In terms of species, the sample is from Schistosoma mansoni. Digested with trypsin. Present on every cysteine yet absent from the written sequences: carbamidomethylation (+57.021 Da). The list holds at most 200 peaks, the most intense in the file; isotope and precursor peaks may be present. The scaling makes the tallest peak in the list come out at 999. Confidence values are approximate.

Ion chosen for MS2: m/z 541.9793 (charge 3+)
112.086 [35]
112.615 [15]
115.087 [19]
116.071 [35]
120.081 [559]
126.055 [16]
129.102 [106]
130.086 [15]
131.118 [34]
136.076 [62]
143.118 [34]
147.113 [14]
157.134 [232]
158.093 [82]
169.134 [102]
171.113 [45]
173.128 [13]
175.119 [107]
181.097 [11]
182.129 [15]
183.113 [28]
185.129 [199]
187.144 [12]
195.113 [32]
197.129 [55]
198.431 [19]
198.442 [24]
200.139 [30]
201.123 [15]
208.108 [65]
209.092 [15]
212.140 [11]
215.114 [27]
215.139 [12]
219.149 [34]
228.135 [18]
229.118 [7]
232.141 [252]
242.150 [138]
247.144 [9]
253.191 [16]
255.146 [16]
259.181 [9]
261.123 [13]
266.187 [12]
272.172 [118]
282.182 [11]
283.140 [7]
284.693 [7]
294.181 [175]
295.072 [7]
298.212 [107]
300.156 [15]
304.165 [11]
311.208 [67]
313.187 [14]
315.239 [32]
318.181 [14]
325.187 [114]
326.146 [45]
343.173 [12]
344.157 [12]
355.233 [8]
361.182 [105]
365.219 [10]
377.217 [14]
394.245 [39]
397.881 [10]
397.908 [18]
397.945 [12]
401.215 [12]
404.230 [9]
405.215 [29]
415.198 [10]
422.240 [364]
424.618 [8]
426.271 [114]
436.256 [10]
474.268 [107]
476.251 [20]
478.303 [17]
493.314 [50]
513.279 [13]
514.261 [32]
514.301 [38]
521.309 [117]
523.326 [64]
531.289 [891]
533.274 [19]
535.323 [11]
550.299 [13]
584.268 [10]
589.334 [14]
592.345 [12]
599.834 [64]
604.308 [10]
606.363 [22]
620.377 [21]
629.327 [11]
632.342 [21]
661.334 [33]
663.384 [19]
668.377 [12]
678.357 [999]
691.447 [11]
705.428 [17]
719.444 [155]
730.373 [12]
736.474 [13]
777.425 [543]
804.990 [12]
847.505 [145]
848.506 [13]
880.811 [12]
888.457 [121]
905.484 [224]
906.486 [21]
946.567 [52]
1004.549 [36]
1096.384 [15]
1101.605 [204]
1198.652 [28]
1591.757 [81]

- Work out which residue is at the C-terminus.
  R (arginine).

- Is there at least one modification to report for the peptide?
  No, none.

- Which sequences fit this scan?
  1. ALIQPPVQVFGLEGR (0.99)

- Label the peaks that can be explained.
  y6 678.357
y5 531.289
imm. F 120.081
y7 777.425
int QPPV 422.240
y2 232.141
a2 157.134
y8 905.484
y10 1101.605
b2 185.129
int PPV 294.181
b7 719.444
b8 847.505
int IQ 242.150
y8-NH3 888.457
int PPVQV 521.309
b4 426.271
int PVQ 325.187
b3 298.212
y4 474.268
y1 175.119
y3 361.182
int PV-CO 169.134
y1-NH3 158.093
y11^2 599.834
b5 523.326
int PV 197.129
b9 946.567
int GL 171.113
y9 1004.549
imm. R-NH3 112.086
int GL-CO 143.118
int VF-CO 219.149
y6-NH3 661.334
int PP 195.113
y5-NH3 514.261
int VQ-CO 200.139
y11 1198.652
y2-NH3 215.114
y8 13C 906.486
b6 620.377
int VQ 228.135
int GLE 300.156
int FGL 318.181
b8 13C 848.506
y5-H2O 513.279
y3-H2O 343.173
int PPVQVF 668.377
y3-NH3 344.157
a7 691.447
y3^2 181.097
int VFG 304.165
int IQPP 436.256
int VF 247.144
int LIQ 355.233

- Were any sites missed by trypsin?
  No.

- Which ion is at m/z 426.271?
  That's b4 at m/z 426.271, in other words the first 4 residues (ALIQ), charge 1+.